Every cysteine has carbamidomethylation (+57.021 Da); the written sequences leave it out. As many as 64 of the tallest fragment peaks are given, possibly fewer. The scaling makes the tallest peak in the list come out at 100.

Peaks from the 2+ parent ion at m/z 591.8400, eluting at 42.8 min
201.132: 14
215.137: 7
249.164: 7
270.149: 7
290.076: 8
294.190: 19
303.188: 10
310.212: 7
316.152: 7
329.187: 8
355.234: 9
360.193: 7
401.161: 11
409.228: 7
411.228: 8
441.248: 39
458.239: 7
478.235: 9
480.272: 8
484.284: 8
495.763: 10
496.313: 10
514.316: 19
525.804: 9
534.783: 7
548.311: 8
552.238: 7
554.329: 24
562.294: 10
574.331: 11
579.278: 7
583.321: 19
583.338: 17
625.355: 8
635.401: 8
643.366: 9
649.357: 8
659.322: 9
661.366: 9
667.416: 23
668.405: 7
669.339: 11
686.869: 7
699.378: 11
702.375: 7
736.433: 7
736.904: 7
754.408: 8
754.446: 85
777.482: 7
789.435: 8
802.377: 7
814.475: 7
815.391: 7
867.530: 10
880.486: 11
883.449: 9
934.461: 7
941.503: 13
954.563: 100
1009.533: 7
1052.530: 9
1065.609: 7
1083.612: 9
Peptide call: VESISLIFFK (almost certain)
Molecular formula: C58H91N11O15
Calculated mass: 1181.6696 Da
Explained intensity: 40%
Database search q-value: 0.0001
Assigned peaks: b3+ 316.152, y3+ 441.248, y4+ 554.329, precursor-NH3++ 583.321, y5+ 667.416, y6-H2O+ 736.433, y6+ 754.446, y7+ 867.530, y8+ 954.563, y9+ 1083.612

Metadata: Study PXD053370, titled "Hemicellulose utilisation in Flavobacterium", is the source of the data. Taxonomy: Flavobacterium sp. F52. Recorded for this sample: strain: DSM2064 (UW101); material: whole cells; medium: minimal A medium with glucose. The protein sample was treated with trypsin for digestion. The mass spectrometer was Orbitrap Fusion.